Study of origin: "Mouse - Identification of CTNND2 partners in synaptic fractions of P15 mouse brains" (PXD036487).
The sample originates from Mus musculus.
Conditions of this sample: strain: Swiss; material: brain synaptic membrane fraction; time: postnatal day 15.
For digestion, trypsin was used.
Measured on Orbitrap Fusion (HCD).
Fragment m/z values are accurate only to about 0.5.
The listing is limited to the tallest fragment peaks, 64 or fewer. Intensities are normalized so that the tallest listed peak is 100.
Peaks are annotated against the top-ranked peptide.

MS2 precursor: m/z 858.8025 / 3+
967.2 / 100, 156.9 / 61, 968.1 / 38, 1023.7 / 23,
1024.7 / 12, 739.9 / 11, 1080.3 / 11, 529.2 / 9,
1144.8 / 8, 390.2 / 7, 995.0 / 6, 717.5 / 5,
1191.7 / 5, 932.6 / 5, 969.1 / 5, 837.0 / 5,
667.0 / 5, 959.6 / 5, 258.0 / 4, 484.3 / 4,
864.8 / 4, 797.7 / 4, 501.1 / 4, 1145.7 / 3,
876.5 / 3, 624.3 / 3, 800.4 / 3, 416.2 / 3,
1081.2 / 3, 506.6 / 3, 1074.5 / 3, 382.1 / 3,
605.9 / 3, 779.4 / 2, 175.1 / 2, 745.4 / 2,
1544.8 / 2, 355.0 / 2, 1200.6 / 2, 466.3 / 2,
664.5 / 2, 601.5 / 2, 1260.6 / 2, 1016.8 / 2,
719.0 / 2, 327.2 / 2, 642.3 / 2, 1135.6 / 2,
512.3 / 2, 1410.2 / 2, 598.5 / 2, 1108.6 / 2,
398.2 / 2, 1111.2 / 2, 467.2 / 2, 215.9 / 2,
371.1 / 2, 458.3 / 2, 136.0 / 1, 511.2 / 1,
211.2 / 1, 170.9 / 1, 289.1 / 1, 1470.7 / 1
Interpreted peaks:
* 156.9 = y1-H2O
* 175.1 = y1
* 390.2 = y3
* 416.2 = b4
* 529.2 = b5
* 624.3 = b6-H2O
* 739.9 = y12++
* 797.7 = y13++
* 967.2 = y16++
* 1023.7 = y17++
* 1080.3 = y18++
* 1144.8 = y19++
* 1191.7 = b21-H2O++
Peptide: ASQELIPIEDFITPVRFLDKSR (fairly high)
Modifications: none | Calculated mass: 2573.3853 Da | Precursor error: +0.1 ppm | Bonds covered: 8 of 21 | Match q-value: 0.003 | Protein: Large ribosomal subunit protein mL40 (Mrpl40, Q9Z2Q5) | Taxon: Mus musculus